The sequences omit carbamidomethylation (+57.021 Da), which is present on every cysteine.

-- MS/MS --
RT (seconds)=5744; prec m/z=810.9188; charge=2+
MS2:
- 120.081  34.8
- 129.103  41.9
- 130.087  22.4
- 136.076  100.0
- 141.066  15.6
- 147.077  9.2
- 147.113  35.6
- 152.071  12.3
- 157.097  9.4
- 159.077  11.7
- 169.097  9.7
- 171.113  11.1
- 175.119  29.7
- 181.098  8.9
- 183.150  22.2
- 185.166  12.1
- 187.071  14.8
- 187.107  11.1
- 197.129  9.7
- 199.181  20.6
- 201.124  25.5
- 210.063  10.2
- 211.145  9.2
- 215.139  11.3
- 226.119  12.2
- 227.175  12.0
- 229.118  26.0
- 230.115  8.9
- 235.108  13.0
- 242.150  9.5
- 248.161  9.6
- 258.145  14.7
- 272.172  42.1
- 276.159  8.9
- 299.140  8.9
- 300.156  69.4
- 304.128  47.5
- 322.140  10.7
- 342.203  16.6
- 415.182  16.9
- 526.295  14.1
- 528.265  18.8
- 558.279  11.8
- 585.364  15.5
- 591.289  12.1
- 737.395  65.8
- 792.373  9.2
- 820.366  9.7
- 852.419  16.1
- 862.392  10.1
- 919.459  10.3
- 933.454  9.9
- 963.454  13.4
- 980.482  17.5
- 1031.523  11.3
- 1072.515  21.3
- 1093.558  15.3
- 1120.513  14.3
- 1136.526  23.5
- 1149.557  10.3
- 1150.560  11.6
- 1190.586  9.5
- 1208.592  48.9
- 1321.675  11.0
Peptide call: ADIIDLQDPNHLEK
Estimated probability: 99%
Other contenders: none found
Mods: none | Precursor error: +4.7 ppm | Matched intensity: 39% | Bond coverage: 10 of 13 | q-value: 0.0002 | Protein match: Peptidyl-prolyl cis-trans isomerase 4 (cyn-4, P52012) | Stretches of unproven order: A1-D2, P9-N10, H11-L12
Matched peaks: [(147.113, "y1"), (276.159, "y2"), (526.295, "y4"), (737.395, "y6"), (852.419, "y7"), (980.482, "y8"), (1093.558, "y9"), (1208.592, "y10"), (1321.675, "y11"), (187.071, "b2"), (300.156, "b3"), (528.265, "b5"), (129.103, "y1-H2O"), (130.087, "y1-NH3"), (258.145, "y2-H2O"), (963.454, "y8-NH3"), (1190.586, "y10-H2O"), (159.077, "a2"), (342.203, "internal-DII"), (591.289, "internal-PNHLE")]

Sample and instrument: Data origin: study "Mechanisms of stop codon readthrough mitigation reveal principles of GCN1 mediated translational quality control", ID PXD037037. Species in the dataset: Caenorhabditis elegans and Homo sapiens. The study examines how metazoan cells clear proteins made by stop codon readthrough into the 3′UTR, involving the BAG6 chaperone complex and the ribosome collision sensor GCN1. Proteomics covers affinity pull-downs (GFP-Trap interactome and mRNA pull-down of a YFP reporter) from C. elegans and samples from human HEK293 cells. The digestion used trypsin. Spectra were recorded on Q Exactive HF using HCD fragmentation.